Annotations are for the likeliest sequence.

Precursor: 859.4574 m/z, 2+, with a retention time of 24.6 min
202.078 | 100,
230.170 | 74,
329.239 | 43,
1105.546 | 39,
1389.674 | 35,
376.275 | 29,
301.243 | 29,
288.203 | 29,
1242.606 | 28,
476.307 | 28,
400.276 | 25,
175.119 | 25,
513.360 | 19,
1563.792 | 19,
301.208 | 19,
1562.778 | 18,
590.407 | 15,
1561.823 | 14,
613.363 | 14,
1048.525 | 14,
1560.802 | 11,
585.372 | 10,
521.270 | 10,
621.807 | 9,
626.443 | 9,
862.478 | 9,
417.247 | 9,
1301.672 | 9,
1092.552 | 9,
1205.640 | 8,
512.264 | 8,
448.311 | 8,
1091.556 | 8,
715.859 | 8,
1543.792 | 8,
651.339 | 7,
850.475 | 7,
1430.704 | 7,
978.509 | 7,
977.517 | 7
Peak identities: 175.12 = y1, 230.17 = whole tag, 288.20 = y2, 301.24 = a1, 329.24 = b1, 417.25 = y3, 448.31 = a2, 476.31 = b2, 521.27 = b9-H2O(2+), 585.37 = a3, 613.36 = b3, 621.81 = y12(2+), 651.34 = b11(2+), 715.86 = b12(2+), 1048.53 = y10, 1105.55 = y11, 1242.61 = y12, 1301.67 = b11, 1389.67 = y13, 1430.70 = b12, 1543.79 = b13
Candidate: [TMT6plex]-VFHGGSGSTLEEIR
Estimated confidence: 0.99
Monoisotopic mass: 1716.8998 Da | Intensity explained: 56% | Backbone bonds with an ion: 7 of 13 | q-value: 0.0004 | Precursor neutral mass: 1716.900 Da

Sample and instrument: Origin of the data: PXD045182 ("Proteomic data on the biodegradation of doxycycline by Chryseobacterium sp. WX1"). The material is from Chryseobacterium sp. P567. Recorded for this sample: strain: WX1; material: cells; time: 24 h; medium: doxycycline degradation medium. The enzyme used for digestion was trypsin. Run on Orbitrap Exploris 480, fragmented with HCD.